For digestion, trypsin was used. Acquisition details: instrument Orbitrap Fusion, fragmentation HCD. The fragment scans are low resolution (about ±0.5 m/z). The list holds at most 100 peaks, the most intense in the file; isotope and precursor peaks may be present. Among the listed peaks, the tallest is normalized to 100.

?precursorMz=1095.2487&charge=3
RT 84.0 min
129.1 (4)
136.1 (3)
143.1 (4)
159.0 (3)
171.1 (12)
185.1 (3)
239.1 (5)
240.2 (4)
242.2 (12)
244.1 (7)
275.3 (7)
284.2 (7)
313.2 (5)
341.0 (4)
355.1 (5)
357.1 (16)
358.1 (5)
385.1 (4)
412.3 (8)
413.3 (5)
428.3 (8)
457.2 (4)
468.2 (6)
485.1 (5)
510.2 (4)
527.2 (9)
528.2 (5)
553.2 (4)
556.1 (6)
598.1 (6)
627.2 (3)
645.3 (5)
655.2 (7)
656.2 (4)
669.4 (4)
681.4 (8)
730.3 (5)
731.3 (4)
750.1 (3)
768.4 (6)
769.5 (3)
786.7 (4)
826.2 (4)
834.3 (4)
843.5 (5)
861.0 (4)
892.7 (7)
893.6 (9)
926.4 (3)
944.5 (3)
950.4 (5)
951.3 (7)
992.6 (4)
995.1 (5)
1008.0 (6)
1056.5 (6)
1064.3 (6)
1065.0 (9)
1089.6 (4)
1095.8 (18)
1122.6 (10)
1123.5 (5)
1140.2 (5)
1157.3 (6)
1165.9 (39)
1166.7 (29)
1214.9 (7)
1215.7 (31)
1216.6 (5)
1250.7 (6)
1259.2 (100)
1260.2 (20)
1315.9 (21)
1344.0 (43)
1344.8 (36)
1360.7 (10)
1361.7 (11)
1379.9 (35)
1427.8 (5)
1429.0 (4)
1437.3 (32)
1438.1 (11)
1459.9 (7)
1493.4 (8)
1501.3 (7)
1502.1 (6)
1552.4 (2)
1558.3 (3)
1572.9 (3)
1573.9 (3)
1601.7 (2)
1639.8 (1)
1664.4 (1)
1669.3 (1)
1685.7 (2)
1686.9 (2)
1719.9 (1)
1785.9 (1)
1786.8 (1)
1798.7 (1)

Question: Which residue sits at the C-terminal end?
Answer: Lysine (K).

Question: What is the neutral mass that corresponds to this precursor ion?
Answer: 3282.724 Da, i.e. (m/z − 1.00728) × 3.

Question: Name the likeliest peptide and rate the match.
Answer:
1) VALQDAGLSVSDIDDVILVGGQTRMPMVQKK, 99%

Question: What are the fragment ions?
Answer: 143.1 -> a2, 171.1 -> b2, 275.3 -> y2, 284.2 -> b3, 412.3 -> b4, 428.3 -> b9^2, 510.2 -> b5-17, 527.2 -> b5, 655.2 -> b7, 656.2 -> b7 M+1, 768.4 -> b8, 769.5 -> b8 M+1, 1008.0 -> y18^2, 1065.0 -> y19^2, 1165.9 -> y21^2, 1344.0 -> y25^2, 1360.7 -> y12, 1361.7 -> y12 M+1, 1459.9 -> y13, 1572.9 -> y14, 1573.9 -> y14 M+1

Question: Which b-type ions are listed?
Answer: b2, b3, b4, b5, b7, b8 and b9.